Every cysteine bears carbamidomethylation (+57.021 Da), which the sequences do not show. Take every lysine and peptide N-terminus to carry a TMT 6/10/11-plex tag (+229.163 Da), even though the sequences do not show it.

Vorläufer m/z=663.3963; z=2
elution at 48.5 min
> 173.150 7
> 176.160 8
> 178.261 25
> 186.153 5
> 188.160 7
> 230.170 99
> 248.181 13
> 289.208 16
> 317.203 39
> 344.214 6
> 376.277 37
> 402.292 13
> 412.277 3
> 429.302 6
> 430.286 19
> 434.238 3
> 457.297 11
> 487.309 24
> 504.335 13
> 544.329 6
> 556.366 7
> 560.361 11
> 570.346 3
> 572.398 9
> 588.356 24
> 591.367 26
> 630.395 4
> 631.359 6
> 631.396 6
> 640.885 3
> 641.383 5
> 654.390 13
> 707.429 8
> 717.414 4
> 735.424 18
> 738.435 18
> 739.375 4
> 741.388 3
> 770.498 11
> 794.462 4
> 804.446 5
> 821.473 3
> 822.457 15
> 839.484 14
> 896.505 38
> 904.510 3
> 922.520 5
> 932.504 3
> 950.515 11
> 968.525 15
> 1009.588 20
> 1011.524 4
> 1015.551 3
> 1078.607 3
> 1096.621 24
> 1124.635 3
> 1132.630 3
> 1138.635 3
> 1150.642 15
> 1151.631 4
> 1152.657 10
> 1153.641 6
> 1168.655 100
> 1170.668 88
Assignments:
- whole tag, 230.170
- a1, 289.208
- b1, 317.203
- y1, 376.277
- a2, 402.292
- b2-H2O, 412.277
- b2, 430.286
- b3, 487.309
- y2, 504.335
- a4, 560.361
- b4-H2O, 570.346
- b4, 588.356
- y3, 591.367
- precursor-H2O 2+, 654.390
- a5, 707.429
- b5-H2O, 717.414
- b5, 735.424
- y4, 738.435
- a6, 794.462
- b6-H2O, 804.446
- y5-H2O, 821.473
- b6, 822.457
- y5, 839.484
- y6, 896.505
- a7, 922.520
- b7-H2O, 932.504
- b7, 950.515
- y7, 1009.588
Top candidate: SLGTFSQK
ID confidence: 0.99
PTMs: only the fixed ones
Error: +1.8 ppm
Cleavages seen: 7 of 7
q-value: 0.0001
Neutral mass: 1324.778 Da
Order taken from the database: none

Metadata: The biological source of the sample is Cricetulus griseus. Experimental condition: tmt channels: CHO-K1-IgG cells, CHL-YN-IgG cells, lung tissue (triplicates); fraction: 24. Proteins were proteolysed with trypsin. Measured on Orbitrap Fusion Lumos (HCD).